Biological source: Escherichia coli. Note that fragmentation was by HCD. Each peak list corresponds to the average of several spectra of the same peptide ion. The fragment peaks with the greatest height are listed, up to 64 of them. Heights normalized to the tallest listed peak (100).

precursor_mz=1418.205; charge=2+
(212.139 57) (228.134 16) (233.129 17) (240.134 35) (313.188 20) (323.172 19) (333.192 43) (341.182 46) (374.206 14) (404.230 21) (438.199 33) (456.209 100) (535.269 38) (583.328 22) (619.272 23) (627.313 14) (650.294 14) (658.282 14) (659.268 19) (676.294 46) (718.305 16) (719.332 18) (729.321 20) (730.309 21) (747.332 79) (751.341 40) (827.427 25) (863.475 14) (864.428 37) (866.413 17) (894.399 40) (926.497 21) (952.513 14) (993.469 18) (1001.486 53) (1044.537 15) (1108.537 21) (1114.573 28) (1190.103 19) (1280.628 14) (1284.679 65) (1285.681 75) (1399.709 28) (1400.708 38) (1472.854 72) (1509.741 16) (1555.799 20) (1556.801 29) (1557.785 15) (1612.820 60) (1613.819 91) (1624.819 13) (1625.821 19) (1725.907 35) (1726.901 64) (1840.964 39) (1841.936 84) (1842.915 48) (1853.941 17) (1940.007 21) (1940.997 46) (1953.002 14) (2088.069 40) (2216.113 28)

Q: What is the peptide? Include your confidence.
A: {"NLT(me)DYGAFVDLGGVDGLLHITDMAWK": "99%"}

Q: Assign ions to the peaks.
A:
228.134 → b2
333.192 → y2
404.230 → y3
535.269 → y4
650.294 → y5
751.341 → y6
864.428 → y7
1001.486 → y8
1114.573 → y9
1280.628 → b12
1284.679 → y11
1285.681 → y11 isotope
1399.709 → y12
1400.708 → y12 isotope
1555.799 → y14
1556.801 → y14 isotope
1557.785 → y14 2nd isotope
1612.820 → y15
1613.819 → y15 isotope
1725.907 → y16
1726.901 → y16 isotope
1940.007 → y18
1940.997 → y18 isotope